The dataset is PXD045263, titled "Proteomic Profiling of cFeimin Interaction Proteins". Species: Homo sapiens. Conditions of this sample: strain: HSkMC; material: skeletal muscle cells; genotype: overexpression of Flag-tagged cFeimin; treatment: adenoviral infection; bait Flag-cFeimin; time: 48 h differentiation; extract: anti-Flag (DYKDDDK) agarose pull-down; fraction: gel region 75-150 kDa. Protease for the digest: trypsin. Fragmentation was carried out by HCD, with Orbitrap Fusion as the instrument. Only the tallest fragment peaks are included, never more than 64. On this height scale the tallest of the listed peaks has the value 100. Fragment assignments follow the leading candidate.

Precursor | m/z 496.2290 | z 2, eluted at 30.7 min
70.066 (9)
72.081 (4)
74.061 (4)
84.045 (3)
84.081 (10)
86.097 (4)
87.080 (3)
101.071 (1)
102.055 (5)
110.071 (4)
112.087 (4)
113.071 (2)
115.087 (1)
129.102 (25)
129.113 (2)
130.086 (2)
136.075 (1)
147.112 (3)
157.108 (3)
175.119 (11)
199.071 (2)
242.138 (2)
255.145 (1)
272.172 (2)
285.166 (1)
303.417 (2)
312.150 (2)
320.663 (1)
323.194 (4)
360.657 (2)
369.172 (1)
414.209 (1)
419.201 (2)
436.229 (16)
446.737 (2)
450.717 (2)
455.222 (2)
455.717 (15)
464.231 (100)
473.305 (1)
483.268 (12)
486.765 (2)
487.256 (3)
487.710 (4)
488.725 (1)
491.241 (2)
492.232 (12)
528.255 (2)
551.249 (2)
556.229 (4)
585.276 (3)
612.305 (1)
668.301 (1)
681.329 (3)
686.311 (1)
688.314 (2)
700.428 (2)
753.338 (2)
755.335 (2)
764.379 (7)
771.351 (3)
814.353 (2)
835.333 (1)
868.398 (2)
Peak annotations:
* 175.119 = y1
* 436.229 = y3
* 551.249 = y4
* 688.314 = y5
* 556.229 = b4
* 157.108 = y1-H2O
* 419.201 = y3-NH3
* 771.351 = y6-CH4SO
* 492.232 = b4-CH4SO
* 753.338 = b6-CH4SO
* 129.113 = a1
* 464.231 = p-CH4SO++
* 487.710 = p-NH3++
* 110.071 = imm(H)
* 112.087 = imm(R-NH3)
Call: RM(ox)HDFNR (0.90)
Modified residues: oxidation on M2 | Precursor mass error: -2.0 ppm | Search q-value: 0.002 | Species: Homo sapiens | Order not shown by the fragments: R1-M2, F5-N6